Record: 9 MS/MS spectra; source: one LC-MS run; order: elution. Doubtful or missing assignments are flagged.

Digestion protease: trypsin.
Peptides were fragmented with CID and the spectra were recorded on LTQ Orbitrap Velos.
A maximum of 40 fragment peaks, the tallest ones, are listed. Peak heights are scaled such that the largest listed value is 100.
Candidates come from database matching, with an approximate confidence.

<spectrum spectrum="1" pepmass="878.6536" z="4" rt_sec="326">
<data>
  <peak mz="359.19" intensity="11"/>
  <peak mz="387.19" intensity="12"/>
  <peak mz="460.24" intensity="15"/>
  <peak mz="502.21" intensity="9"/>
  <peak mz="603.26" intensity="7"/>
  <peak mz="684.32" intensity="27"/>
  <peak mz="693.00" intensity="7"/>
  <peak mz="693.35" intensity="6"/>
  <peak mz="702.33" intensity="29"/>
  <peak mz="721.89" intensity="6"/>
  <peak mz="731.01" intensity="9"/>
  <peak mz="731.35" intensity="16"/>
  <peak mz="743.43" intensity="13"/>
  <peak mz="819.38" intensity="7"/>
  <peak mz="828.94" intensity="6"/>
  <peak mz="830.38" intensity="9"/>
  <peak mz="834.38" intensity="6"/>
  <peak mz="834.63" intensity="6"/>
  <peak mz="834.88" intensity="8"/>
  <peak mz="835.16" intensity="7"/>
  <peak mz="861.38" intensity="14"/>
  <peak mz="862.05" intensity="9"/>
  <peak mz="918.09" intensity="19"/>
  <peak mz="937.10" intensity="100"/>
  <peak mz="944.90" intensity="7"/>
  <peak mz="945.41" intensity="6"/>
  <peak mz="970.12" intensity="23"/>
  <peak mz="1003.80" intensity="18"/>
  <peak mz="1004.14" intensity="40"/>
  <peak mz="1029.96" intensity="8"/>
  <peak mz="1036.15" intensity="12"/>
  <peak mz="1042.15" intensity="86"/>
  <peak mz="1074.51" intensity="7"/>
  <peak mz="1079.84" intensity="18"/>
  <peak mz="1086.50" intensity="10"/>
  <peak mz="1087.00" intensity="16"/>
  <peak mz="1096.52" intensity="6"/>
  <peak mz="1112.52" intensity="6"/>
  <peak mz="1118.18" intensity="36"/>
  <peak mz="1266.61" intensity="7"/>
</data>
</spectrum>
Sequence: ASDIDTVGAVEMMDPDHVIATLDEGGHLDMDLK at M+1
Confidence: 0.90
Observed mass: 3510.585 Da (M+1 peak) | Residues whose order the peaks leave open: A1-S2, A9-V10, E11-M13, D14-K33
Assigned peaks: 731.01 (y20+++) | 861.38 (y23+++) | 918.09 (y25+++) | 937.10 (y26+++) | 970.12 (y27+++) | 1003.80 (y28+++) | 1042.15 (y29+++) | 1079.84 (y30+++) | 1118.18 (y31+++) | 387.19 (b4) | 502.21 (b5) | 603.26 (b6) | 702.33 (b7) | 684.32 (b7-H2O) | 359.19 (a4) | 731.35 (y20+++ isotope) | 1004.14 (y28+++ isotope)

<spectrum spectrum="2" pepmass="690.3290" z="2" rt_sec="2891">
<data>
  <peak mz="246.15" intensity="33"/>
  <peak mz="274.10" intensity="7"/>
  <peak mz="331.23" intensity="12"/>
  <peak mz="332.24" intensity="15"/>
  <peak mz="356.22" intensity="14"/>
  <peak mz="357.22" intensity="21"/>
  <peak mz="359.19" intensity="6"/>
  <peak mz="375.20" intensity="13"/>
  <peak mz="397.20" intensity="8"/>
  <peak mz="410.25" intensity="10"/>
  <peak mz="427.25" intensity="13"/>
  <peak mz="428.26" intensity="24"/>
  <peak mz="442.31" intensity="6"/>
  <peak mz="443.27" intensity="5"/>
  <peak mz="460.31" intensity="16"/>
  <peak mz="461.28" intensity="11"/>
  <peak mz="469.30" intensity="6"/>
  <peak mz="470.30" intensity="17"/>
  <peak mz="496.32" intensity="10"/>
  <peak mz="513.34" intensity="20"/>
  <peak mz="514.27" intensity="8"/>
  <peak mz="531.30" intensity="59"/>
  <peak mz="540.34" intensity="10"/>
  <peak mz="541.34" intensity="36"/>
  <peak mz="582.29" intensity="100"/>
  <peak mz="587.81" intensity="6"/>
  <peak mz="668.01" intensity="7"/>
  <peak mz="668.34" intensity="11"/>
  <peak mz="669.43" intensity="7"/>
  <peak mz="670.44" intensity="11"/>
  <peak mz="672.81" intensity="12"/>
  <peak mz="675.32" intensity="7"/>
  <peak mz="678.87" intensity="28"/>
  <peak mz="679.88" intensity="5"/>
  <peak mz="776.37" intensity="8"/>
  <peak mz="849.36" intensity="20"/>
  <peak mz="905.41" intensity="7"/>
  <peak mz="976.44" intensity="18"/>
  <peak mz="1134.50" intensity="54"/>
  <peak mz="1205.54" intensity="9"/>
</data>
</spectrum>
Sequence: SEGIAEFDRQ[Deamidated]AR
Confidence: 0.99
Observed mass: 1378.643 Da | Residues whose order the peaks leave open: S1-E2, I4-E6, F7-D8
Assigned peaks: 246.15 (y2) | 375.20 (y3) | 531.30 (y4) | 397.20 (y6++) | 582.29 (y10++) | 274.10 (b3) | 849.36 (b8) | 1134.50 (b10) | 1205.54 (b11) | 514.27 (y4-NH3) | 776.37 (y6-NH3) | 905.41 (y7-NH3) | 976.44 (y8-NH3)

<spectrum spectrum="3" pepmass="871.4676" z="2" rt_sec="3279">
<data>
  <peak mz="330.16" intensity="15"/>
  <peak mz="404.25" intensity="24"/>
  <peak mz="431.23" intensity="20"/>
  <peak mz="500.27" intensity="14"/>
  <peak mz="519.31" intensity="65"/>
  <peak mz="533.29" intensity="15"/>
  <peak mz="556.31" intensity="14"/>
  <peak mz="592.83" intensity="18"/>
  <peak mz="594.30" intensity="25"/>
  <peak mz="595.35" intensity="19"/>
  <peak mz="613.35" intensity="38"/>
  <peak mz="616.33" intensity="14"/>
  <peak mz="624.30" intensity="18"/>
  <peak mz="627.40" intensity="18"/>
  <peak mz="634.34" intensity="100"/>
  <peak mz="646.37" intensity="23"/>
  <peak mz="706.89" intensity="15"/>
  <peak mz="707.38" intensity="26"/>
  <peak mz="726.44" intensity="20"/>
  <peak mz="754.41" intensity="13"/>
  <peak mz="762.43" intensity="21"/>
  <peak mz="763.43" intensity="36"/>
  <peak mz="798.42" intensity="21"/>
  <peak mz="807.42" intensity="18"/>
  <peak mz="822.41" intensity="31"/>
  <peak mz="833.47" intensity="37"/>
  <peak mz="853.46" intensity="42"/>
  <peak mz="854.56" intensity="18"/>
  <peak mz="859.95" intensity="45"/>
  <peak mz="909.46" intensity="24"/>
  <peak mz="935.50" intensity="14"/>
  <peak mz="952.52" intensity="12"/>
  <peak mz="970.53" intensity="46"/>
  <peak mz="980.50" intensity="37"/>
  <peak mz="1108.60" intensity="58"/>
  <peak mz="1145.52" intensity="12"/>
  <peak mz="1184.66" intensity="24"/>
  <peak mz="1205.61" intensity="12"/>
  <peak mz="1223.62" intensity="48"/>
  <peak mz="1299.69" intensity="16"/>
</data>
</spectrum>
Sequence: SELIDTLHAKN[Deamidated]GTLTK
Confidence: 0.99
Observed mass: 1740.921 Da | Residues whose order the peaks leave open: S1-E2, T6-L7, G12-T15
Assigned peaks: 519.31 (y5) | 634.34 (y6) | 762.43 (y7) | 833.47 (y8) | 970.53 (y9) | 1184.66 (y11) | 592.83 (y11++) | 1299.69 (y12) | 706.89 (y13++) | 763.43 (y14++) | 330.16 (b3) | 909.46 (b8) | 980.50 (b9) | 1108.60 (b10) | 1223.62 (b11) | 798.42 (b15++) | 616.33 (y6-H2O) | 952.52 (y9-H2O) | 1205.61 (b11-H2O)

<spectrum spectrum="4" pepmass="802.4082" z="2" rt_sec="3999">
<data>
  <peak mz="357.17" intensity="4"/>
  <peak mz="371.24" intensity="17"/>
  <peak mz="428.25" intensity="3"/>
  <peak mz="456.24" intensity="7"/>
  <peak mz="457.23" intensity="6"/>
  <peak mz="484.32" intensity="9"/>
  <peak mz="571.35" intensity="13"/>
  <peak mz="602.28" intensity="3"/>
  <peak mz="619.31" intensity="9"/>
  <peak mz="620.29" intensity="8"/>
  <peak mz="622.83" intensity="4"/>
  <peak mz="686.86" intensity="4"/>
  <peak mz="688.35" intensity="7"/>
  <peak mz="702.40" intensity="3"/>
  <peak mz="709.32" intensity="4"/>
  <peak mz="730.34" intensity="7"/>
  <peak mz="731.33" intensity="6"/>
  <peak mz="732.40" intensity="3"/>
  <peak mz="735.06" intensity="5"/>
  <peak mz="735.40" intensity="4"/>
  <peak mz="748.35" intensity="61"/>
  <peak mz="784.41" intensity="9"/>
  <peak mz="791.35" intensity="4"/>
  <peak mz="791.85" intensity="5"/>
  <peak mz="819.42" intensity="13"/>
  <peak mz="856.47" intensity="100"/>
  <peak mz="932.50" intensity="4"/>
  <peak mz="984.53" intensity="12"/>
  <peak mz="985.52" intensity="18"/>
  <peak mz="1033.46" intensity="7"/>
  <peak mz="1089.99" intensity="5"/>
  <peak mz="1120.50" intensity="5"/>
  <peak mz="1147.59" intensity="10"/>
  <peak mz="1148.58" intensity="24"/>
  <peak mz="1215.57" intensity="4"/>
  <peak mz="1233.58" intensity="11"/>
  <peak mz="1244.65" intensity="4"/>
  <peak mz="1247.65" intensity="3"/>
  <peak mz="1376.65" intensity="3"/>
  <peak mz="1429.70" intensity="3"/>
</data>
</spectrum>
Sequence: LDQVYQ[Deamidated]PGMSLPVR
Confidence: 0.98
Observed mass: 1602.802 Da | Residues whose order the peaks leave open: L1-D2, P7-G8, P12-V13
Assigned peaks: 371.24 (y3) | 484.32 (y4) | 571.35 (y5) | 702.40 (y6) | 856.47 (y8) | 985.52 (y9) | 1148.58 (y10) | 1247.65 (y11) | 688.35 (y12++) | 357.17 (b3) | 456.24 (b4) | 619.31 (b5) | 748.35 (b6) | 1033.46 (b9) | 1120.50 (b10) | 1233.58 (b11) | 1429.70 (b13) | 602.28 (b5-NH3) | 730.34 (b6-H2O) | 731.33 (b6-NH3) | 1215.57 (b11-H2O) | 428.25 (a4)

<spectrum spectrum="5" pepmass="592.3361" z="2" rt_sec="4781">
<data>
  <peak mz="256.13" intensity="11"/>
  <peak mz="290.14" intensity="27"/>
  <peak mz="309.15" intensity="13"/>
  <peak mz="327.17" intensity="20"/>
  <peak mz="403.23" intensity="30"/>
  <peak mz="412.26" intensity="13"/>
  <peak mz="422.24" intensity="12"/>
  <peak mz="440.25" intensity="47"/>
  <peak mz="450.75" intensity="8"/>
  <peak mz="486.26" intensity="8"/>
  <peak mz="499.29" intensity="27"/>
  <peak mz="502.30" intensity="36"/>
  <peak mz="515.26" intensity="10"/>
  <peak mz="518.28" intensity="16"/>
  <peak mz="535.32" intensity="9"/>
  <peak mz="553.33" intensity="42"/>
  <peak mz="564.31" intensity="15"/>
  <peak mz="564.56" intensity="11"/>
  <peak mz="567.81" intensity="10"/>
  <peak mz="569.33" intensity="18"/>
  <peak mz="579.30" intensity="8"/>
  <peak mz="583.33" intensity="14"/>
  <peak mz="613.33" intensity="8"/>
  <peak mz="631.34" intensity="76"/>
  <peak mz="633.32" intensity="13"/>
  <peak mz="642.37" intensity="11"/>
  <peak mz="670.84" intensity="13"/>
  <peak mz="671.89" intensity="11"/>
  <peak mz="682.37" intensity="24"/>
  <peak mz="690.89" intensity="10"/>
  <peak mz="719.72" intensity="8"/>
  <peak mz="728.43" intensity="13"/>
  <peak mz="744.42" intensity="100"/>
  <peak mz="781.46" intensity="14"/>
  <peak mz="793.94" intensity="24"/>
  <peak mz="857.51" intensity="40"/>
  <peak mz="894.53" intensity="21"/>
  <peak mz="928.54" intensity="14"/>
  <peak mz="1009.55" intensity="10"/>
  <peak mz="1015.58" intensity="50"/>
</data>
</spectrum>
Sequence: PASALLEVLDR
Confidence: 0.99
Observed mass: 1182.658 Da | Residues whose order the peaks leave open: P1-A2
Assigned peaks: 290.14 (y2) | 403.23 (y3) | 502.30 (y4) | 631.34 (y5) | 744.42 (y6) | 857.51 (y7) | 928.54 (y8) | 1015.58 (y9) | 256.13 (b3) | 327.17 (b4) | 440.25 (b5) | 553.33 (b6) | 682.37 (b7) | 894.53 (b9) | 1009.55 (b10) | 613.33 (y5-H2O) | 499.29 (y9-H2O++) | 309.15 (b4-H2O) | 422.24 (b5-H2O) | 535.32 (b6-H2O) | 412.26 (a5) | 583.33 (precursor-H2O++)

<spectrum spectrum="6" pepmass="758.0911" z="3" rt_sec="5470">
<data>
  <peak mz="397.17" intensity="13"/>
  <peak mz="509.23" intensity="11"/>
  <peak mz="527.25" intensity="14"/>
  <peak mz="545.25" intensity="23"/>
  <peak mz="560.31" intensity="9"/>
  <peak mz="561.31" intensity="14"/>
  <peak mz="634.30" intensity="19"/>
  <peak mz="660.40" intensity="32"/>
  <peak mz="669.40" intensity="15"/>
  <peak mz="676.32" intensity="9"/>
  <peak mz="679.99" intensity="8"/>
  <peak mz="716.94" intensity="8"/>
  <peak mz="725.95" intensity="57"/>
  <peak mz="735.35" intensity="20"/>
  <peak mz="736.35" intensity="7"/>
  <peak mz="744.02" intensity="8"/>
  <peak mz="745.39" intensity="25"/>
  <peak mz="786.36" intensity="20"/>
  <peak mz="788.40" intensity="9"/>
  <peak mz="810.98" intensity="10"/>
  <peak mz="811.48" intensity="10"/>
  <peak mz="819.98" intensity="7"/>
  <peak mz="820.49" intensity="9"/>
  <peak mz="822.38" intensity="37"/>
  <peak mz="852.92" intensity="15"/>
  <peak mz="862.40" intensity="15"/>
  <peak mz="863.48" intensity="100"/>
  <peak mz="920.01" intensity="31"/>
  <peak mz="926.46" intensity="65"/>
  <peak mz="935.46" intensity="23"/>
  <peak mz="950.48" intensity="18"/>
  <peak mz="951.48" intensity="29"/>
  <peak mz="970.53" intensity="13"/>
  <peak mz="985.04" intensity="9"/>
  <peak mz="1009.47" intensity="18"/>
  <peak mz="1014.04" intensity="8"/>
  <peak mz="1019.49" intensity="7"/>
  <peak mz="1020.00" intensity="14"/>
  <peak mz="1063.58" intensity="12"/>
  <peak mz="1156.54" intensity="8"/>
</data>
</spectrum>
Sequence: TIQ[Deamidated]LKPVGTVLSVLSTDEGSVK
Confidence: 0.75
Observed mass: 2271.251 Da
Assigned peaks: 634.30 (y6) | 735.35 (y7) | 822.38 (y8) | 935.46 (y9) | 669.40 (b13++) | 725.95 (b14++) | 819.98 (b16++) | 970.53 (b19++) | 1014.04 (b20++) | 1063.58 (b21++) | 820.49 (b8-H2O) | 660.40 (b13-H2O++) | 716.94 (b14-H2O++) | 810.98 (b16-H2O++) | 811.48 (b16-H2O++ isotope)

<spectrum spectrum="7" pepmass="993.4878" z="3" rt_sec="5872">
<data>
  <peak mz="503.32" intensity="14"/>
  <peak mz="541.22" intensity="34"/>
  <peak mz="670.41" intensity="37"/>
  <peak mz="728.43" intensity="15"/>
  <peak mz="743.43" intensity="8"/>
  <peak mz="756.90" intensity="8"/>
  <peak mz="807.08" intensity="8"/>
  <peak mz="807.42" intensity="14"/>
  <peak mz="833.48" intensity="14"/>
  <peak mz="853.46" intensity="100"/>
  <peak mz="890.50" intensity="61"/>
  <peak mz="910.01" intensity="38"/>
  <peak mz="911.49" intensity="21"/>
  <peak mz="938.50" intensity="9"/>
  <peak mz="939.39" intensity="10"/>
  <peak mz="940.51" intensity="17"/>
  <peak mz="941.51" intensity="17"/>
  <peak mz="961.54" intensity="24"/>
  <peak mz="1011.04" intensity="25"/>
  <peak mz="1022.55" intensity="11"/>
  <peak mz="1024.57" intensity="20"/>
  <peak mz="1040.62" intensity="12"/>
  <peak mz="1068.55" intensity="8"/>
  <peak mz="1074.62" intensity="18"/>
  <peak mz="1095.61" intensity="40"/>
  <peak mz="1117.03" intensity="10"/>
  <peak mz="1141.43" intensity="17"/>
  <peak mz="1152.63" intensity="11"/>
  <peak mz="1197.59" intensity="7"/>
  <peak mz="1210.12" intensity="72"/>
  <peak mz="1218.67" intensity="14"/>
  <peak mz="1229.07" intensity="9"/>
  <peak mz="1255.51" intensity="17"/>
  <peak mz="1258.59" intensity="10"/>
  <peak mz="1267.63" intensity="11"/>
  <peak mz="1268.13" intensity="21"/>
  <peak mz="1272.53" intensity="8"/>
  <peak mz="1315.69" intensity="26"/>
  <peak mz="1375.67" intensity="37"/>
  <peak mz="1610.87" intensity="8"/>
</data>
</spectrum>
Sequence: QVSEDPWDSDIPSRFPVGSFLDGVVTK at M+1
Confidence: 0.90
Observed mass: 2977.442 Da (M+1 peak) | Residues whose order the peaks leave open: Q1-V2, S3-E4, P6-W7, S9-D10, P12-F15, P16-V17, G18-D22, G23-K27
Assigned peaks: 503.32 (y5) | 1022.55 (y10) | 1218.67 (y12) | 853.46 (y16++) | 910.01 (y17++) | 1011.04 (y19++) | 1068.55 (y20++) | 1210.12 (y22++) | 1267.63 (y23++) | 1375.67 (y25++) | 1272.53 (b11) | 541.22 (b5-H2O) | 939.39 (b8-H2O) | 1141.43 (b10-H2O) | 1255.51 (b11-NH3) | 1229.07 (b22-H2O++) | 1268.13 (y23++ isotope)

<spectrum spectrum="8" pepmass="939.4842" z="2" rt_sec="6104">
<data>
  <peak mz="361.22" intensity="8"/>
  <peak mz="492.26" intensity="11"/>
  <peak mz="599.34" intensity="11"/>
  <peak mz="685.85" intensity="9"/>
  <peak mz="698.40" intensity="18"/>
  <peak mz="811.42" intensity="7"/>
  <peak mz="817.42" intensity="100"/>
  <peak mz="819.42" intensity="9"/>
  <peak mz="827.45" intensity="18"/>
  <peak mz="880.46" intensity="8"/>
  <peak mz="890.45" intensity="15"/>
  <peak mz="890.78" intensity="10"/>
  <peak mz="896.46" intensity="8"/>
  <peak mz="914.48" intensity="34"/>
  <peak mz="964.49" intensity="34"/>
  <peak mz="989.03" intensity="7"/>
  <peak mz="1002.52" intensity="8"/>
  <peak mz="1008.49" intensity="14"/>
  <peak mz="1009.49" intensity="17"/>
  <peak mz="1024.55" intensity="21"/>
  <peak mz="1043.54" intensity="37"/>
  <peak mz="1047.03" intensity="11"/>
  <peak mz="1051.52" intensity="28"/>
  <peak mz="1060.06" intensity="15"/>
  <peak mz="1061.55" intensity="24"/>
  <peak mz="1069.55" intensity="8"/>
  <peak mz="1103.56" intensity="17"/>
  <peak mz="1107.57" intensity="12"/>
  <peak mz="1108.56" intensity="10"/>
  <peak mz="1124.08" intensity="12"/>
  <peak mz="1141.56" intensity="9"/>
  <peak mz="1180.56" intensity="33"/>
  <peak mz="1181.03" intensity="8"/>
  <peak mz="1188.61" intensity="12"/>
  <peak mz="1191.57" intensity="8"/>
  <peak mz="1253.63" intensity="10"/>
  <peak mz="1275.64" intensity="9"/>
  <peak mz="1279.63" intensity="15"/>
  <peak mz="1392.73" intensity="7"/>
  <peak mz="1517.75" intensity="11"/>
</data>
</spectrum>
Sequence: AVN[Deamidated]SLLVESFPDLMSVR
Confidence: 0.90
Observed mass: 1876.954 Da | Residues whose order the peaks leave open: A1-L5, P11-L13, S15-R17
Assigned peaks: 361.22 (y3) | 492.26 (y4) | 817.42 (y7) | 964.49 (y8) | 1051.52 (y9) | 1180.56 (y10) | 1279.63 (y11) | 1392.73 (y12) | 599.34 (b6) | 698.40 (b7) | 827.45 (b8) | 914.48 (b9) | 1061.55 (b10) | 1517.75 (b14) | 896.46 (b9-H2O) | 1043.54 (b10-H2O) | 1141.56 (b11-NH3)

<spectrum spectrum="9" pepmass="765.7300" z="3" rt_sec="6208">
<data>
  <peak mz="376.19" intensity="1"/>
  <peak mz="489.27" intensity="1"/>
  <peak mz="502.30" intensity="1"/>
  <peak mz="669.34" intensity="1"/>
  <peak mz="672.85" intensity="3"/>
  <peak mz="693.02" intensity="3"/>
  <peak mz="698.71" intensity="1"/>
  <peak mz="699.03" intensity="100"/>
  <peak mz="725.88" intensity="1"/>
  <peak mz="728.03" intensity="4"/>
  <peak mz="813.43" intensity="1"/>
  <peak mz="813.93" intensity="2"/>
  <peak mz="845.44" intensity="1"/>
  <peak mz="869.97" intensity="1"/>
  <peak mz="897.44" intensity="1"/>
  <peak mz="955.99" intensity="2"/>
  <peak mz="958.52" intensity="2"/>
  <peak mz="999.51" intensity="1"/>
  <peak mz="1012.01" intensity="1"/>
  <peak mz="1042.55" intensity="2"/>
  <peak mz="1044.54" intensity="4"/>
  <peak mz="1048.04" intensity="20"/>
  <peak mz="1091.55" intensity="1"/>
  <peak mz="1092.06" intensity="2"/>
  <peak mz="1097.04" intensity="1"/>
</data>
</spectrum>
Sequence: ISPSGDLSGSVHSLLDDLVQ[Deamidated]VR
Confidence: 0.85
Observed mass: 2294.168 Da | Residues whose order the peaks leave open: G5-D6, S8-L14, D16-L18, V19-R22
Assigned peaks: 502.30 (y4) | 845.44 (y7) | 958.52 (y8) | 813.43 (y15++) | 869.97 (y16++) | 955.99 (y18++) | 999.51 (y19++) | 1048.04 (y20++) | 699.03 (y20+++) | 1091.55 (y21++) | 728.03 (y21+++) | 669.34 (b14++) | 725.88 (b15++) | 897.44 (b18++) | 813.93 (y15++ isotope) | 1092.06 (y21++ isotope)